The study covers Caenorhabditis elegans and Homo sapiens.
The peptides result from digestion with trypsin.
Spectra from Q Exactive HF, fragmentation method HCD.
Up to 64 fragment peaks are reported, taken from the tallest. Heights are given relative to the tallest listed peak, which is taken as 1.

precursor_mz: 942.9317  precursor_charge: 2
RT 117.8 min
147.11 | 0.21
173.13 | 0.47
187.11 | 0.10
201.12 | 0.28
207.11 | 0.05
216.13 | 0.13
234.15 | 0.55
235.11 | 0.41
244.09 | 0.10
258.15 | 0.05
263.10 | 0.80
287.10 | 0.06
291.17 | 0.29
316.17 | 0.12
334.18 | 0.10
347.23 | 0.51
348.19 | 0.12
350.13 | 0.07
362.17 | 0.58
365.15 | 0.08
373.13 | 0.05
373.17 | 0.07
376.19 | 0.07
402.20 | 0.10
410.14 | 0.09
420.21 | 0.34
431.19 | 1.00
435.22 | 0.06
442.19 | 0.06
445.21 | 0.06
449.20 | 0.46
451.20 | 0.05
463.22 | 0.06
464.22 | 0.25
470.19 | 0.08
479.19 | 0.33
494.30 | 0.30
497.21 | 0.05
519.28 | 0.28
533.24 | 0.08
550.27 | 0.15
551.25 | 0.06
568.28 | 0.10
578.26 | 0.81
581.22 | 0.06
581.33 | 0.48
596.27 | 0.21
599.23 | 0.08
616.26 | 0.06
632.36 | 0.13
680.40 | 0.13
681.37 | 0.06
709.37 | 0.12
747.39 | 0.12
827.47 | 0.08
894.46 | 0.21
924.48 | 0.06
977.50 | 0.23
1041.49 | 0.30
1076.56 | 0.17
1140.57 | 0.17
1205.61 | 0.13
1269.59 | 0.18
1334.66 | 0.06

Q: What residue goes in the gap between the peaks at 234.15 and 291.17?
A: The gap is 57.02, which matches glycine (G), residue mass 57.02.

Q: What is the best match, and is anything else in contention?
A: SLGDNEEVM[Oxidation]FDIVEGSK (0.99)

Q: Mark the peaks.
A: 147.11 [y1], 173.13 [a2], 201.12 [b2], 216.13 [y2-H2O], 234.15 [y2], 258.15 [b3], 287.10 [int. GDN], 291.17 [y3], 373.17 [b4], 376.19 [int. FDI], 402.20 [y4-H2O], 410.14 [int. M[Oxidation]FD], 420.21 [y4], 470.19 [b5-NH3], 519.28 [y5], 599.23 [b6-NH3], 616.26 [b6], 632.36 [y6], 747.39 [y7], 894.46 [y8], 977.50 [y9-CH4SO], 1041.49 [y9], 1076.56 [y10-CH4SO], 1140.57 [y10], 1269.59 [y11], 1334.66 [y12-CH4SO]

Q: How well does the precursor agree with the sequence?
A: Calculation gives m/z 942.9302, hence an error of +1.6 ppm.

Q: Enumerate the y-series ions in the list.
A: y1, y2, y3, y4, y5, y6, y7, y8, y9, y10 and y11.

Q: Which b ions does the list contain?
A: b2, b3, b4 and b6.